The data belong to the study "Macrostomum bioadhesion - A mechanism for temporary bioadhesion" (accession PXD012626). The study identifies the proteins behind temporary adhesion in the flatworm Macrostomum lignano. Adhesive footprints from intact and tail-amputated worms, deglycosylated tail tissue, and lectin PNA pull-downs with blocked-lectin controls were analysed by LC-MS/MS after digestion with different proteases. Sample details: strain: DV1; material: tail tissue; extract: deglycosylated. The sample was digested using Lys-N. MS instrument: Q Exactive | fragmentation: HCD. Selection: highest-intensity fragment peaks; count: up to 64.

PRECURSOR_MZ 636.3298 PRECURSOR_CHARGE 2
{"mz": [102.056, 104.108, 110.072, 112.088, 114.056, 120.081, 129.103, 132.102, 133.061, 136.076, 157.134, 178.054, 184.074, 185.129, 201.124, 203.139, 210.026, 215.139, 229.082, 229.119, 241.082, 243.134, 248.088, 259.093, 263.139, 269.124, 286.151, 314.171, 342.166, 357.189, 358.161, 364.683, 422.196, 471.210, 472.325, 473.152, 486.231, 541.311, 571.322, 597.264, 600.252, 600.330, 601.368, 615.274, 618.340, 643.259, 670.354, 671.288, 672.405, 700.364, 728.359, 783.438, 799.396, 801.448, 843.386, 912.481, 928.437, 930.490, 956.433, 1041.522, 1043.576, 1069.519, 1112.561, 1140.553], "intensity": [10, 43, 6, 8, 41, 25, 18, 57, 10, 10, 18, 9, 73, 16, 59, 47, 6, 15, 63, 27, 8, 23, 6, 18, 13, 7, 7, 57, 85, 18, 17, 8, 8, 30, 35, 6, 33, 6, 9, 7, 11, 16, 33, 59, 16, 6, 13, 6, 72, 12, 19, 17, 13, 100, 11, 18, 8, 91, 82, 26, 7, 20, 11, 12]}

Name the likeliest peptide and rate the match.
(ac)-ADLEEAERIAL
Assignment confidence: 0.99
Other possibilities: none close

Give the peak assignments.
y(7) at 801.45, y(8) at 930.49, b(3) at 342.17, b(8) at 956.43, y(6) at 672.41, b(2) at 229.08, int. DL-CO at 201.12, a(3) at 314.17, y(1) at 132.10, y(2) at 203.14, b(1) at 114.06, y(4) at 472.33, int. EAER at 486.23, y(5) at 601.37, b(4) at 471.21, int. DL at 229.12, a(9) at 1041.52, int. LE at 243.13, b(9) at 1069.52, y(8)-H2O at 912.48, int. EE at 259.09, int. AER at 357.19, y(7)-H2O at 783.44, int. DLE at 358.16, y(2)-H2O at 185.13, int. LE-CO at 215.14, b(10) at 1140.55, b(5) at 600.25, a(10) at 1112.56, immonium E at 102.06, immonium R-NH3 at 112.09, a(8) at 928.44, int. EE-H2O at 241.08, int. ER at 286.15, y(9) at 1043.58, b(6) at 671.29

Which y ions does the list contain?
y1, y2, y4, y5, y6, y7, y8 and y9.

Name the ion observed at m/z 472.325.
The peak at m/z 472.325 comes from y(4), that is, the last 4 residues (RIAL), charge 1+.

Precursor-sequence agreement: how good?
The calculated value is m/z 636.3275, and the resulting error is +3.6 ppm.